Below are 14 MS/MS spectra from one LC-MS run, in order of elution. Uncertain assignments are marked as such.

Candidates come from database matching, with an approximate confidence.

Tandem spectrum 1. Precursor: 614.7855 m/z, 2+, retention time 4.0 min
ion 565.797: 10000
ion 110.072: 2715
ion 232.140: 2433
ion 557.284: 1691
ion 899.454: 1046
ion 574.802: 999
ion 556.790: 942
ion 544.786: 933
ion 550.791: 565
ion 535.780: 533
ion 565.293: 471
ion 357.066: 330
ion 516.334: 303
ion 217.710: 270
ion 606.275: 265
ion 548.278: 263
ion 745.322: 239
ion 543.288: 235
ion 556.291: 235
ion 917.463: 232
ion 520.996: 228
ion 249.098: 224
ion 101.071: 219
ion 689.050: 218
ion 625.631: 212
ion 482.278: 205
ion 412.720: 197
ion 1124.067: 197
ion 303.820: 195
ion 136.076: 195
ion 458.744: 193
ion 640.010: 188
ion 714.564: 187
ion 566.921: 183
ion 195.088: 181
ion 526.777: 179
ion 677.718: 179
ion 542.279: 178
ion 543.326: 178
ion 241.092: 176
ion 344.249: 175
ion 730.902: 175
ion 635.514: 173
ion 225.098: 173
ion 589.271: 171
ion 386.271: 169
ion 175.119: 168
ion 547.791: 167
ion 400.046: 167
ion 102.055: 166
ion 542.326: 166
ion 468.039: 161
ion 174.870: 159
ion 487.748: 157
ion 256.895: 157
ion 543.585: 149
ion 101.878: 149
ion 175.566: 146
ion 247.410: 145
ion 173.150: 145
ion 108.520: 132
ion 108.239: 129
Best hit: (tmt)-RS(ph)SNQDGR, 25%; alternatively (tmt)-RSS(ph)NQDGR, 20%
Peak labels for the leading candidate: 565.797 is parent-H3PO4++, 232.140 is y2, 899.454 is b6-H3PO4, 606.275 is parent-NH3++, 745.322 is y7-H3PO4, 101.071 is Q immonium, 589.271 is y5, 386.271 is b1, 175.119 is y1, 542.326 is b3-H3PO4

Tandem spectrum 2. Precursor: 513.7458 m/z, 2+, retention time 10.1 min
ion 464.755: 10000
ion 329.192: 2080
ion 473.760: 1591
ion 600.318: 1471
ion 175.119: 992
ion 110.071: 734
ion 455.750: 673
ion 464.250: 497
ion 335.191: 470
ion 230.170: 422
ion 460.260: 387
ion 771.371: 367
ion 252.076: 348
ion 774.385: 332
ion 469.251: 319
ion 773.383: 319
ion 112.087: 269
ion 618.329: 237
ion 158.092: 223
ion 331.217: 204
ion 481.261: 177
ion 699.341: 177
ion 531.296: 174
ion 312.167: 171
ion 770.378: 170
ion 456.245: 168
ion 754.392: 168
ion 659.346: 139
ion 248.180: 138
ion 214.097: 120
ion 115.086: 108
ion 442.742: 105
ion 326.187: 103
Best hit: (tmt)-TEAS(ph)PGR, 70%
Peak labels: 464.755 is parent-H3PO4++, 329.192 is y3, 600.318 is b4-H3PO4, 175.119 is y1, 230.170 is tag ion, 460.260 is b2, 469.251 is y5-H3PO4, 112.087 is R-NH3 immonium, 158.092 is y1-NH3, 331.217 is b1, 531.296 is b3, 312.167 is y3-NH3, 754.392 is b6-H3PO4

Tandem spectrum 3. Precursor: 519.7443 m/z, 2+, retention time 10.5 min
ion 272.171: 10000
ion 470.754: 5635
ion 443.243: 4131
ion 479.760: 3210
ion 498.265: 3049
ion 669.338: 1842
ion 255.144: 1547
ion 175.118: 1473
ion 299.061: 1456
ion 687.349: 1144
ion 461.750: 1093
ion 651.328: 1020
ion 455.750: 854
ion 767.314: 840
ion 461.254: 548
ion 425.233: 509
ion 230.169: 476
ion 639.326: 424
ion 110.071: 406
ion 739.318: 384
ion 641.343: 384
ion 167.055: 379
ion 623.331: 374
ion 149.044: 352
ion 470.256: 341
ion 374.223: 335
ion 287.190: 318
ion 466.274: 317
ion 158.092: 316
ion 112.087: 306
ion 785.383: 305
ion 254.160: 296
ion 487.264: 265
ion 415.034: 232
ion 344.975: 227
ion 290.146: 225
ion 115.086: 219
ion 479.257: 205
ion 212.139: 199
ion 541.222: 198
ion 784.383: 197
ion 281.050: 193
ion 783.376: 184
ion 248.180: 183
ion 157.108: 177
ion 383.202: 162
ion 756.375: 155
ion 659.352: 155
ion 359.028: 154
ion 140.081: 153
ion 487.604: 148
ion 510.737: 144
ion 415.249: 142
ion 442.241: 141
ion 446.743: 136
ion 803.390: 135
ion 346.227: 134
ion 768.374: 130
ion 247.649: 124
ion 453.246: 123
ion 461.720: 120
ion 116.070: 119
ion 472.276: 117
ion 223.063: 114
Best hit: (tmt)-GSS(ph)PEPR, 70%
Peak labels: 272.171 is y2, 470.754 is parent-H3PO4++, 443.243 is b3-H3PO4, 498.265 is y4, 669.338 is b5-H3PO4, 255.144 is y2-NH3, 175.118 is y1, 767.314 is b5, 230.169 is tag ion, 739.318 is a5, 374.223 is b2, 287.190 is b1, 158.092 is y1-NH3, 112.087 is R-NH3 immonium, 254.160 is y2-H2O, 541.222 is b3, 157.108 is y1-H2O, 383.202 is y3-H2O, 510.737 is parent-H2O++, 346.227 is a2

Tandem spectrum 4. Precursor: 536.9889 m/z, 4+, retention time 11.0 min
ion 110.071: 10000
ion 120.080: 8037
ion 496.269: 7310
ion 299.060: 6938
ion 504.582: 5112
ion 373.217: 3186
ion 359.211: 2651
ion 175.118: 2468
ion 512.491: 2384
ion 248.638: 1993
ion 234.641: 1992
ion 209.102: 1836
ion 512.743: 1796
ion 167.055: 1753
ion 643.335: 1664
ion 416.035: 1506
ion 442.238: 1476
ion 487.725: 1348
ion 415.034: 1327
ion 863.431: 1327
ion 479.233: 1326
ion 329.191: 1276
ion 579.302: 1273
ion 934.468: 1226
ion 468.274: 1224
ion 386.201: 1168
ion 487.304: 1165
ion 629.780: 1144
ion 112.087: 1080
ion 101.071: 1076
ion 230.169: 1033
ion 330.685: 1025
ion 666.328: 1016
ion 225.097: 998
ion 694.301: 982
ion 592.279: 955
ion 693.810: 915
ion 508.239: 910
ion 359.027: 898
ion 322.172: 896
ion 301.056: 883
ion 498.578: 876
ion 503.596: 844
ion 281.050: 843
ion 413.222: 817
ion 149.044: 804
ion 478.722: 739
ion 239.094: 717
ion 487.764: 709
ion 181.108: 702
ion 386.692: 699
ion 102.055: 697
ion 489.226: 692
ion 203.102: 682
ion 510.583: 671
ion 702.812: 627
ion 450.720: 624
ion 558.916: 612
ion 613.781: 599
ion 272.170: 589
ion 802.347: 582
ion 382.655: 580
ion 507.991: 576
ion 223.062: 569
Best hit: unassigned

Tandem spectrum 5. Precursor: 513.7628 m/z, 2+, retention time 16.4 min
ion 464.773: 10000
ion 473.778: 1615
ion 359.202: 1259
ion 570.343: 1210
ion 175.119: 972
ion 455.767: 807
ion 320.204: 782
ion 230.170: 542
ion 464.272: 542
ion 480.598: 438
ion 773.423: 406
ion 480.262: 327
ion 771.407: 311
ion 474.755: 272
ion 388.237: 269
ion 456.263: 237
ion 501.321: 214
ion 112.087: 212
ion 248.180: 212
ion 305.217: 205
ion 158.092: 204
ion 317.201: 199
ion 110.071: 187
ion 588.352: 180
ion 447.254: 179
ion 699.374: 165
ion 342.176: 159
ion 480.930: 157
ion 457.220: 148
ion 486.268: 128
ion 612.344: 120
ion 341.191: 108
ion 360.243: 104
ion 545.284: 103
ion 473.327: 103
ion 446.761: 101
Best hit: (tmt)-SALS(ph)PSR, 70%
Peak labels: 464.773 is parent-H3PO4++, 359.202 is y3, 570.343 is b4-H3PO4, 175.119 is y1, 230.170 is tag ion, 388.237 is b2, 501.321 is b3, 112.087 is R-NH3 immonium, 158.092 is y1-NH3, 317.201 is b1, 342.176 is y3-NH3, 612.344 is y6-H3PO4, 341.191 is y3-H2O, 360.243 is a2, 473.327 is a3

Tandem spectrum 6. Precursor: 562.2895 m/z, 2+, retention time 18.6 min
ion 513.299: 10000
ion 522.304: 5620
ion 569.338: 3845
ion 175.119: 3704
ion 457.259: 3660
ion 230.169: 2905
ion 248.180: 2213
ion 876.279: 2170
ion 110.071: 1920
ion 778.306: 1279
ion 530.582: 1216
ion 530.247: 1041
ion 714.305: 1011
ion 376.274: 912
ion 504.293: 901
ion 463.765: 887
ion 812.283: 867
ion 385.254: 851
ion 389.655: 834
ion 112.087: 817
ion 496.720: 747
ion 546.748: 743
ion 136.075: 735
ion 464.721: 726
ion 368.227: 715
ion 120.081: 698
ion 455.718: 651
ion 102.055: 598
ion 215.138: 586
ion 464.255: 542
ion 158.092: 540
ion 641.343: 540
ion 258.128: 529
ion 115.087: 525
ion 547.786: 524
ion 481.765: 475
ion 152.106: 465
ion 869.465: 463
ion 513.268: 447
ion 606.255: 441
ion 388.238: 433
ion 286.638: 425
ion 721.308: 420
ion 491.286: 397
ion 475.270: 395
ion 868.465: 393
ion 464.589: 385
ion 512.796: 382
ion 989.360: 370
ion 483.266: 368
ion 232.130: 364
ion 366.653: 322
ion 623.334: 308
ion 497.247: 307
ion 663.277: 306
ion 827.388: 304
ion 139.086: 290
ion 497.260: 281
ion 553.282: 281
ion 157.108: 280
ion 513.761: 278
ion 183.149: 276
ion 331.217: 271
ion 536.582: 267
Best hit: (tmt)-TGS(ph)PSPIR, 70%
Peak labels: 513.299 is parent-H3PO4++, 569.338 is y5, 175.119 is y1, 457.259 is b3-H3PO4, 230.169 is tag ion, 385.254 is y3, 112.087 is R-NH3 immonium, 368.227 is y3-NH3, 158.092 is y1-NH3, 641.343 is b5-H3PO4, 388.238 is b2, 721.308 is b5-H2O, 553.282 is parent-H2O++, 157.108 is y1-H2O, 331.217 is b1

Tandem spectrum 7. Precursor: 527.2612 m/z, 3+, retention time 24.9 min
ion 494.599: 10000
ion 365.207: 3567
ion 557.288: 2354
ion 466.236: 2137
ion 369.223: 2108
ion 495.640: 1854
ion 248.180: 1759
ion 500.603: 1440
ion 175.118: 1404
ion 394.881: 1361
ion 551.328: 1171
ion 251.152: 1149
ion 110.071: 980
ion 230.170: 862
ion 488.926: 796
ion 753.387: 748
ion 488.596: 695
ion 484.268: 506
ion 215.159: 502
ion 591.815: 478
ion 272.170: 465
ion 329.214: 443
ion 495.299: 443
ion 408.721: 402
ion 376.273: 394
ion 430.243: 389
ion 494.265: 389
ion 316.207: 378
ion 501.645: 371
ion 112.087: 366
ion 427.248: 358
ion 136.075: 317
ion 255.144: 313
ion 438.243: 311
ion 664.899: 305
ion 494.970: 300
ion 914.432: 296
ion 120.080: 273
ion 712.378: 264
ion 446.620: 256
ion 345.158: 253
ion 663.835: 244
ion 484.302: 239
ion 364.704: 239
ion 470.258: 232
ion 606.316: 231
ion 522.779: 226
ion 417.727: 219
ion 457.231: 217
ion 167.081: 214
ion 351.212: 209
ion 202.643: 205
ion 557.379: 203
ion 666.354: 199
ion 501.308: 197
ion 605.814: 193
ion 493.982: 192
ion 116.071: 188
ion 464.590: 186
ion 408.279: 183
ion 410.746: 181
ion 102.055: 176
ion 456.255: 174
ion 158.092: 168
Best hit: no confident match

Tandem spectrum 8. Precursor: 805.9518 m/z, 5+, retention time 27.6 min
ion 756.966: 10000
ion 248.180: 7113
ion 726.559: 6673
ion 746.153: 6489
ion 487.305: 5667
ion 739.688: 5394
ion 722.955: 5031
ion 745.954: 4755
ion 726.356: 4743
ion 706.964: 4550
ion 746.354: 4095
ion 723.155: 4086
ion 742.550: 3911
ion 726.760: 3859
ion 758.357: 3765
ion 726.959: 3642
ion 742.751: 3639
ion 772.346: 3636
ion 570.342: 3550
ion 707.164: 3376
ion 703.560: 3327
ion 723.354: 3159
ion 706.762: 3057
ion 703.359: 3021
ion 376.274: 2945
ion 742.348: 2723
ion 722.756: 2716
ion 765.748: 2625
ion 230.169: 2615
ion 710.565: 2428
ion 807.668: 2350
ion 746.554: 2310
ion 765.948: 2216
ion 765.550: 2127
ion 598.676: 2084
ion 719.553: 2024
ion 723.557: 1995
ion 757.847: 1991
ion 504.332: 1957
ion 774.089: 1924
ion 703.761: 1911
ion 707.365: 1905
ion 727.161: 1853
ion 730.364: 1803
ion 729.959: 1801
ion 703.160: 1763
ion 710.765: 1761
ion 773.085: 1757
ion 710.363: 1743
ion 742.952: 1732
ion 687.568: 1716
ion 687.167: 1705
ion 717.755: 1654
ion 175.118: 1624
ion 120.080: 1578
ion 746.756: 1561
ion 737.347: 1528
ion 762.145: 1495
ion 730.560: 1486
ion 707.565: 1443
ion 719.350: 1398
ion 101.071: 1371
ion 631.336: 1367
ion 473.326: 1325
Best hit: unassigned

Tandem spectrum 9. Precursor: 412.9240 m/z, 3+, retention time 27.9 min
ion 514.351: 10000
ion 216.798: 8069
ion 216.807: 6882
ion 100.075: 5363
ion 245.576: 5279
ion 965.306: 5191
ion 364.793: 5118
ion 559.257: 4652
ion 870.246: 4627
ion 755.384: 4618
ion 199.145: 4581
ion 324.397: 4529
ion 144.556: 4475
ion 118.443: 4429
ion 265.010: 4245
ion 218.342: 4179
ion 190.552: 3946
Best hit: unassigned

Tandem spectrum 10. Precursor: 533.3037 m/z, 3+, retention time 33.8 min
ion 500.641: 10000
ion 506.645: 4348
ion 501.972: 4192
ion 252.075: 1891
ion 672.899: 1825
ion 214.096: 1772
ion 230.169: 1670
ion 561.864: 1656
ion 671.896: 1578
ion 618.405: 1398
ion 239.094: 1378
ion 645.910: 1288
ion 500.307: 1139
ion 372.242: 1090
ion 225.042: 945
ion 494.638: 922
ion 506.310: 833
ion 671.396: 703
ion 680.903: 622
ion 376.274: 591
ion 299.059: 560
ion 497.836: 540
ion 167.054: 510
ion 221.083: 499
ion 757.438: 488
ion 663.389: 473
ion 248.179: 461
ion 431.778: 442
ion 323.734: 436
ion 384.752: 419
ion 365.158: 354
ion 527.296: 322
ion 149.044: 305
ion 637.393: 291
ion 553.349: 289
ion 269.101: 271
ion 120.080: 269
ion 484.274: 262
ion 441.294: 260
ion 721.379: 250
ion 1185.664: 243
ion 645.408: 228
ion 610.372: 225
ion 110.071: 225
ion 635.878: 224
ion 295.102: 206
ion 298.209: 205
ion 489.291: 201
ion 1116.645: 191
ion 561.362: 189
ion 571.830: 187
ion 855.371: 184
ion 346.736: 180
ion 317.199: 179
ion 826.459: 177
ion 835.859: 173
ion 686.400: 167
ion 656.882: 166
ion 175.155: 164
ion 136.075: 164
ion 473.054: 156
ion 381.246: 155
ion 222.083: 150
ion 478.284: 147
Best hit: (tmt)-SK(tmt)S(ph)FSFK(tmt), 85%; alternatively (tmt)-S(ph)K(tmt)SFSFK(tmt), 5%
Peak labels for the leading candidate: 500.641 is parent-H3PO4+++, 230.169 is tag ion, 372.242 is b3-H3PO4++, 506.310 is y2-NH3, 376.274 is y1, 757.438 is y4, 527.296 is parent-H2O+++, 120.080 is F immonium, 610.372 is y3, 489.291 is b5-H3PO4++, 317.199 is b1, 826.459 is y5-H3PO4

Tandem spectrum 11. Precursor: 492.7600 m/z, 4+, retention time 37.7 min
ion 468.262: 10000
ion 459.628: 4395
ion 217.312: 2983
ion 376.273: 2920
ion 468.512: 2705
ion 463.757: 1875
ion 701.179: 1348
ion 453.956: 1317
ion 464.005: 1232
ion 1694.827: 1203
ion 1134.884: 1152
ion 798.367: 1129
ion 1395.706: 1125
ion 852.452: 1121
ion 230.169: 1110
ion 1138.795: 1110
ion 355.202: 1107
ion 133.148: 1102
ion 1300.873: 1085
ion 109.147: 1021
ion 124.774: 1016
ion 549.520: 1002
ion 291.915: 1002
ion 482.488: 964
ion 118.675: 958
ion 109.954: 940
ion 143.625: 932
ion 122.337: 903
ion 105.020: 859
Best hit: unassigned

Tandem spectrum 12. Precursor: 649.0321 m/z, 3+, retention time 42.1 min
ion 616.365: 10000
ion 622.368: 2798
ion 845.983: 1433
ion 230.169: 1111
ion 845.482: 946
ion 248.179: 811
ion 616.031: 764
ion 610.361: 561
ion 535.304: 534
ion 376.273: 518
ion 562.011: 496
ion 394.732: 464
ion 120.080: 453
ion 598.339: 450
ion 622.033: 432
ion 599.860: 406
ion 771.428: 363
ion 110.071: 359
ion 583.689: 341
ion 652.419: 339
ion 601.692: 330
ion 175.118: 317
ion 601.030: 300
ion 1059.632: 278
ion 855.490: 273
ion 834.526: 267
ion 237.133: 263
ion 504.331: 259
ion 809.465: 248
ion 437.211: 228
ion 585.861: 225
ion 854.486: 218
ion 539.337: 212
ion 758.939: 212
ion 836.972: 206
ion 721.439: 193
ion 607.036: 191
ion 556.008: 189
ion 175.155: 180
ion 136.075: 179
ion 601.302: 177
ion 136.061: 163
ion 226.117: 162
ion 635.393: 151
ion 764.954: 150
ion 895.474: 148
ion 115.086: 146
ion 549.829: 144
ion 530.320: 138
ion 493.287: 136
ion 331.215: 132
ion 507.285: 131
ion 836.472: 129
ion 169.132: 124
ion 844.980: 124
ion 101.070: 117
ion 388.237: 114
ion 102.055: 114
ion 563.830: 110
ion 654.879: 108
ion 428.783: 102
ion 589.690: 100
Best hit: (tmt)-TGFPRPQLS(ph)LK(tmt)Y, 80%
Peak labels: 616.365 is parent-H3PO4+++, 230.169 is tag ion, 535.304 is b3, 394.732 is b5++, 120.080 is F immonium, 598.339 is b9-H3PO4++, 771.428 is b5-NH3, 652.419 is y3, 1059.632 is y7-H3PO4, 834.526 is y5-H3PO4, 539.337 is y2, 758.939 is y11-H3PO4++, 721.439 is y4-H3PO4, 136.075 is Y immonium, 226.117 is internal-PQ, 635.393 is y3-NH3, 530.320 is y7-H3PO4++, 331.215 is b1, 507.285 is b7++, 101.070 is Q immonium, 388.237 is b2, 563.830 is b8++, 654.879 is b10-H3PO4++

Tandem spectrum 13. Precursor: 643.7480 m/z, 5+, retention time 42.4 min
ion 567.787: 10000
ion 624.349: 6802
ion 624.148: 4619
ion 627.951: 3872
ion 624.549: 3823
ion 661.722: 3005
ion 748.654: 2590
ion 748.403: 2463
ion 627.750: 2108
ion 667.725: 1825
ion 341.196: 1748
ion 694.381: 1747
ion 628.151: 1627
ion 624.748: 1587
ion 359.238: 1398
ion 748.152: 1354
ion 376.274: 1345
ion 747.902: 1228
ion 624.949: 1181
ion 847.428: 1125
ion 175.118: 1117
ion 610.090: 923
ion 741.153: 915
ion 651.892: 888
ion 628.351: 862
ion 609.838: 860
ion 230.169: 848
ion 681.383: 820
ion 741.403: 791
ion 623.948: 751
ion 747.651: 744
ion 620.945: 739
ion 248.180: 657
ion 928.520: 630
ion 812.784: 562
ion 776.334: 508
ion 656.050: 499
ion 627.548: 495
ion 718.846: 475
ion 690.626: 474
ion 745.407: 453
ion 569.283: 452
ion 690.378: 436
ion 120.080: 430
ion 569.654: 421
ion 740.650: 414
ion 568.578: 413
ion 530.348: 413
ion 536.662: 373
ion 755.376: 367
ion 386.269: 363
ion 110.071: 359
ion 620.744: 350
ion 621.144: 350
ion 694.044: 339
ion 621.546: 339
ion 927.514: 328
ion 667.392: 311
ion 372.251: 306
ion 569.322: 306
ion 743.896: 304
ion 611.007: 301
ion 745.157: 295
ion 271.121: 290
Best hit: (tmt)-RPES(ph)PK(tmt)K(tmt)DIFDMRPFEDALR, 70%
Peak labels: 567.787 is y9++, 624.349 is parent-H3PO4^5 isotope, 624.148 is parent-H3PO4^5, 624.549 is parent-H3PO4^5 2nd isotope, 341.196 is b4-H3PO4++, 694.381 is b11+++, 624.748 is parent-H3PO4^5 3rd isotope, 359.238 is y3, 847.428 is y7, 175.118 is y1, 230.169 is tag ion, 681.383 is b4-H3PO4, 812.784 is y16+++, 120.080 is F immonium, 569.654 is b8+++ isotope, 755.376 is y12++, 386.269 is b1, 569.322 is b8+++

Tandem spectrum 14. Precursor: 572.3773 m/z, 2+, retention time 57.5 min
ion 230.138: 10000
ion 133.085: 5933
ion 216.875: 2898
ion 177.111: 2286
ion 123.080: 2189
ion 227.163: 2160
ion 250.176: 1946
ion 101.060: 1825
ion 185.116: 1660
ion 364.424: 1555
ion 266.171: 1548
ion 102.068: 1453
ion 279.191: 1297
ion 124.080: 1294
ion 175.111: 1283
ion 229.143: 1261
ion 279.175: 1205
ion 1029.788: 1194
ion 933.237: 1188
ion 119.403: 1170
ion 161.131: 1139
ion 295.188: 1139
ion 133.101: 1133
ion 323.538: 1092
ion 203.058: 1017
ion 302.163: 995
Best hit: no confident match

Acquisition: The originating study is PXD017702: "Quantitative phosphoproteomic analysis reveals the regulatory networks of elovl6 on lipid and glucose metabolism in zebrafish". The sample derives from Danio rerio. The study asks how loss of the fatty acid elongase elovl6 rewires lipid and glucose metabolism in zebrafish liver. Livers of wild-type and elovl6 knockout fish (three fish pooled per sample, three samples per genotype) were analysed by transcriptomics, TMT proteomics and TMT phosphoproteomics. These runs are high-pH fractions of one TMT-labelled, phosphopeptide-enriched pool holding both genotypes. Experimental condition: material: liver; extract: IMAC phosphopeptide enrichment; tmt mix: wild type and elovl6 knockout livers. Protein digestion was performed with trypsin. The instrument was Q Exactive Plus, and the fragmentation method was HCD.